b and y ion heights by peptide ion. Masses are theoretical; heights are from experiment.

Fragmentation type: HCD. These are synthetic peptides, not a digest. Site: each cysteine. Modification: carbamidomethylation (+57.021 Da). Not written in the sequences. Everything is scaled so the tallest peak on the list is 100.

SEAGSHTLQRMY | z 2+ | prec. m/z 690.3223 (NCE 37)
x=182.0812 y=100 [y1];
x=217.0819 y=59 [b2];
x=285.1194 y=2 [b6²⁺];
x=288.1190 y=4 [b3];
x=313.1216 y=11 [y2];
x=345.1405 y=3 [b4];
x=406.2102 y=1 [y6²⁺];
x=432.1725 y=20 [b5];
x=469.2228 y=9 [y3];
x=474.7396 y=10 [y7²⁺];
x=518.2557 y=5 [y8²⁺];
x=534.2651 y=6 [b10²⁺];
x=546.7664 y=3 [y9²⁺];
x=569.2314 y=3 [b6];
x=582.2849 y=6 [y10²⁺];
x=597.2814 y=14 [y4];
x=646.8062 y=2 [y11²⁺];
x=710.3654 y=25 [y5];
x=811.4131 y=42 [y6];
x=911.4218 y=2 [b9];
x=948.4720 y=13 [y7];
x=1035.5040 y=5 [y8];
x=1092.5255 y=12 [y9];
x=1163.5626 y=11 [y10]

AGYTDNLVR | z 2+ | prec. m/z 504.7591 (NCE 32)
x=129.0659 y=6 [b2];
x=175.1190 y=15 [y1];
x=274.1874 y=9 [y2];
x=292.1292 y=6 [b3];
x=387.2714 y=7 [y3];
x=393.1768 y=3 [b4];
x=440.7298 y=2 [y7²⁺];
x=501.3144 y=33 [y4];
x=616.3413 y=49 [y5];
x=717.3890 y=100 [y6];
x=880.4523 y=15 [y7];
x=937.4738 y=19 [y8]

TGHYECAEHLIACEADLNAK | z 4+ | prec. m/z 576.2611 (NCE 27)
x=147.1128 y=4 [y1];
x=159.0764 y=1 [b2];
x=218.1499 y=6 [y2];
x=280.6556 y=2 [y5²⁺];
x=296.1353 y=5 [b3];
x=316.1741 y=6 [y6²⁺];
x=332.1928 y=11 [y3];
x=400.1697 y=1 [b10³⁺];
x=437.8644 y=2 [b11³⁺];
x=445.2769 y=24 [y4];
x=459.1987 y=4 [b4];
x=460.7108 y=6 [y8²⁺];
x=461.5434 y=3 [b12³⁺];
x=543.2089 y=21 [b9²⁺];
x=560.3038 y=81 [y5];
x=572.2678 y=2 [y15³⁺];
x=588.2413 y=2 [b5];
x=599.7509 y=47 [b10²⁺];
x=631.3409 y=66 [y6];
x=656.2930 y=55 [b11²⁺];
x=691.8115 y=100 [b12²⁺];
x=742.3641 y=13 [y13²⁺];
x=760.3835 y=24 [y7];
x=771.8268 y=32 [b13²⁺];
x=819.3090 y=1 [b7];
x=836.3481 y=33 [b14²⁺];
x=920.4142 y=2 [y8];
x=929.3802 y=4 [b16²⁺];
x=948.3516 y=2 [b8];
x=1085.4105 y=2 [b9];
x=1198.4946 y=1 [b10];
x=1311.5786 y=2 [b11];
x=1382.6157 y=1 [b12]

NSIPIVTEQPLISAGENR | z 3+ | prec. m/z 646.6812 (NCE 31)
x=175.1190 y=31 [y1];
x=202.0822 y=33 [b2];
x=238.1166 y=9 [y4²⁺];
x=289.1619 y=12 [y2];
x=315.1663 y=47 [b3];
x=412.2191 y=5 [b4];
x=418.2045 y=3 [y3];
x=430.2352 y=3 [y8²⁺];
x=475.2259 y=23 [y4];
x=478.7616 y=11 [y9²⁺];
x=546.2631 y=19 [y5];
x=633.2951 y=83 [y6];
x=746.3792 y=58 [y7];
x=812.4387 y=11 [y15²⁺];
x=859.4632 y=9 [y8];
x=956.5160 y=100 [y9];
x=982.5204 y=5 [b9];
x=1084.5746 y=13 [y10];
x=1213.6172 y=3 [y11];
x=1314.6648 y=9 [y12];
x=1413.7333 y=7 [y13]

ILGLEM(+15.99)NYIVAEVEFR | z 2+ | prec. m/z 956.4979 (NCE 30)
x=175.1190 y=15 [y1];
x=227.1754 y=26 [b2];
x=284.1969 y=62 [b3];
x=322.1874 y=28 [y2];
x=397.2809 y=4 [b4];
x=451.2299 y=23 [y3];
x=526.3235 y=2 [b5];
x=550.2984 y=28 [y4];
x=673.3589 y=2 [b6];
x=679.3409 y=25 [y5];
x=750.3781 y=82 [y6];
x=787.4019 y=2 [b7];
x=849.4465 y=100 [y7];
x=950.4652 y=8 [b8];
x=962.5306 y=85 [y8];
x=1125.5939 y=40 [y9];
x=1239.6368 y=38 [y10];
x=1386.6722 y=16 [y11];
x=1515.7148 y=12 [y12];
x=1685.8203 y=4 [y14]